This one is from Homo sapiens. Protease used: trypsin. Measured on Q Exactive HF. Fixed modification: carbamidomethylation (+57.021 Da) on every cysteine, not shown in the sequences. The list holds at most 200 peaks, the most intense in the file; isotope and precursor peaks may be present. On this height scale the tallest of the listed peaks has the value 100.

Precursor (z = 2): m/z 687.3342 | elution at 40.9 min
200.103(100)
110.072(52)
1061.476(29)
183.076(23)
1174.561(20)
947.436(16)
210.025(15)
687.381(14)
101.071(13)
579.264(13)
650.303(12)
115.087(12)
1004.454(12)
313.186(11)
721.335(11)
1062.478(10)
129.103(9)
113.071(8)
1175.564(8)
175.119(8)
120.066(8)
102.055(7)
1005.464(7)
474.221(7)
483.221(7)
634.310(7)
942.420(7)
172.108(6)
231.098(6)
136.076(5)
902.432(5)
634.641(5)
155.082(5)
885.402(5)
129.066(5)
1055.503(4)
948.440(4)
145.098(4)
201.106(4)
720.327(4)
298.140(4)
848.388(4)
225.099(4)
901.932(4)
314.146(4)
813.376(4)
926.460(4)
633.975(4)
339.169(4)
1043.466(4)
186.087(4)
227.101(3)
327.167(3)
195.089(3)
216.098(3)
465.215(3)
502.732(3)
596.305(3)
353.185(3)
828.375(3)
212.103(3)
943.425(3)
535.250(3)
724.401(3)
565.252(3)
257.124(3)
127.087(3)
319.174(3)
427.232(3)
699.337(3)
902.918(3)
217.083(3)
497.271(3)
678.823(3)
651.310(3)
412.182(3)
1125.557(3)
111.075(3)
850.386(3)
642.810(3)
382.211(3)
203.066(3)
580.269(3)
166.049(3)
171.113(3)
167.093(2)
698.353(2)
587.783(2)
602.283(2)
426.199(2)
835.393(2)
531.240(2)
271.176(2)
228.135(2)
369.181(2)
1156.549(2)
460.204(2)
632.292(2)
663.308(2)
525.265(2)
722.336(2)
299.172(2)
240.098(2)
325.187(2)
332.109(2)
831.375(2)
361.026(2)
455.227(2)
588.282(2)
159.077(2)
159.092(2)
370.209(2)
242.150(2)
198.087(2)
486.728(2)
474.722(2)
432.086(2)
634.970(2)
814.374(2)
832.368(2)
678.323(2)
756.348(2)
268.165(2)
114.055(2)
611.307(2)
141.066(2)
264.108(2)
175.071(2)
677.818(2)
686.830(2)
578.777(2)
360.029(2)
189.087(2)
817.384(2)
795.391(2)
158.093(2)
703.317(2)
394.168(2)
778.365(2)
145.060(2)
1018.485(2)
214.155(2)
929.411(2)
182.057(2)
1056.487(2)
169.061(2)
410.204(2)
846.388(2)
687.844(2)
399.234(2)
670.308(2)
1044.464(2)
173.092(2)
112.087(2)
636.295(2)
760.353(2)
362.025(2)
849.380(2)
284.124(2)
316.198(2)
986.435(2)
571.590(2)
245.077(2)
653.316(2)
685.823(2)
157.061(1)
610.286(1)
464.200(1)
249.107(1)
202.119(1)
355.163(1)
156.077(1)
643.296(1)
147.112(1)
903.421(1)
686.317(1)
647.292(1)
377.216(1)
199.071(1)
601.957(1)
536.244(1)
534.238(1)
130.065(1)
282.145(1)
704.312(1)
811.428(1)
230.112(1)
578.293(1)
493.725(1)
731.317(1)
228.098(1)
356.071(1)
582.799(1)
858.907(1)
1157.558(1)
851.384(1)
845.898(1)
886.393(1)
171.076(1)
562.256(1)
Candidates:
1. AQLGGPEAAKSDET (99%)
Modifications: none
Molecular formula: C56H92N16O24
Calculated monoisotopic mass: 1372.6470 Da
Matched intensity: 53%
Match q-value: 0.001
From protein: Heat shock protein beta-1 (HSPB1, P04792)
Residues: 189-202
Specificity: one end was not made by the enzyme
Residues whose order the peaks leave open: A1-Q2, K10-D12
Annotated peaks: 101.07 is immonium Q | 102.06 is y1-H2O | 120.07 is y1 | 127.09 is int GP-CO | 155.08 is int GP | 171.11 is int LG | 172.11 is a2 | 175.07 is int SD-CO | 183.08 is b2-NH3 | 200.10 is b2 | 201.11 is b2 isotope | 203.07 is int SD | 212.10 is int GGP | 214.16 is int QL-CO | 217.08 is int DE-CO | 227.10 is int PE | 228.14 is int LGG | 231.10 is y2-H2O | 242.15 is int QL | 245.08 is int DE | 249.11 is y2 | 271.18 is int AAK | 284.12 is int GPE | 298.14 is int PEA | 299.17 is int QLG | 313.19 is b3 | 325.19 is int LGGP | 332.11 is int SDE | 353.19 is b4-NH3 | 355.16 is int GPEA | 369.18 is int PEAA | 370.21 is b4 | 399.23 is a5 | 410.20 is b5-NH3 | 427.23 is b5 | 460.20 is int KSDE | 465.22 is y9-H2O++ | 474.22 is y9++ | 474.72 is y9++ isotope | 493.73 is y10-H2O++ | 497.27 is int PEAAK | 502.73 is y10++ | 531.24 is y11++ | 578.78 is y12-H2O++ | 579.26 is y5 | 580.27 is y5 isotope | 587.78 is y12++ | 588.28 is y12++ isotope | 632.29 is y6-H2O | 636.30 is b7-NH3 | 642.81 is y13-H2O++ | 643.30 is y13-NH3++ | 650.30 is y6 | 651.31 is y6 isotope | 678.32 is precursor-H2O++ | 678.82 is precursor-NH3++ | 721.34 is y7 | 722.34 is y7 isotope | 832.37 is y8-H2O | 850.39 is y8 | 851.38 is y8 isotope | 947.44 is y9 | 948.44 is y9 isotope | 986.44 is y10-H2O | 1004.45 is y10 | 1005.46 is y10 isotope | 1043.47 is y11-H2O | 1044.46 is y11-H2O isotope | 1061.48 is y11 | 1062.48 is y11 isotope | 1125.56 is b12 | 1156.55 is y12-H2O | 1157.56 is y12-H2O isotope | 1174.56 is y12 | 1175.56 is y12 isotope